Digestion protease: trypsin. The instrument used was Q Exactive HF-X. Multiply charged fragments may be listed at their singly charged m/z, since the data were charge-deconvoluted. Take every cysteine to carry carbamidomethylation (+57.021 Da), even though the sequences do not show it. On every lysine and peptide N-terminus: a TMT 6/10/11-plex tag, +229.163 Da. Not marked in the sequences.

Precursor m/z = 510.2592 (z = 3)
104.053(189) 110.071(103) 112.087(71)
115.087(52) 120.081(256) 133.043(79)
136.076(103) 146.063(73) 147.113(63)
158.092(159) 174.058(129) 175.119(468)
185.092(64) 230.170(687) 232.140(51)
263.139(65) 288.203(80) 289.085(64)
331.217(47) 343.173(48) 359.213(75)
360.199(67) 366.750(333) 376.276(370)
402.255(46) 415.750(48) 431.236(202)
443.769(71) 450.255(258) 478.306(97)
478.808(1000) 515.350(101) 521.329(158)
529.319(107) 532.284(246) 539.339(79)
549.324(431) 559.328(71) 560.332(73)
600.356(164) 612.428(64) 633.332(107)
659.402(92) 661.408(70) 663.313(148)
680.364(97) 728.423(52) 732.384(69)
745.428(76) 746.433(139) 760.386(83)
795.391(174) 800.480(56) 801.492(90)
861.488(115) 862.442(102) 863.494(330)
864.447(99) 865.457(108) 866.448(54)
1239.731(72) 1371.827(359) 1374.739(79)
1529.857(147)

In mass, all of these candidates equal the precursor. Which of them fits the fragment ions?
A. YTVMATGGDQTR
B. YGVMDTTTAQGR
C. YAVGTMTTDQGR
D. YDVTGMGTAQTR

Answer: B
Matched b and y fragment ions: 1 for A, 10 for B, 3 for C and 2 for D.

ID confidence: almost certain, 99%
Peak annotations: Imm-M = 104.05, Imm-R-NH3 = 112.09, Imm-Y = 136.08, y1-NH3+ = 158.09, y1+ = 175.12, cleaved tag = 230.17, y2+ = 232.14, y3-NH3+ = 343.17, y3+ = 360.20, y4+ = 431.24, b2+ = 450.26, a3+ = 521.33, y5+ = 532.28, b3+ = 549.32, y6+ = 633.33, b4+ = 680.36, b5+ = 795.39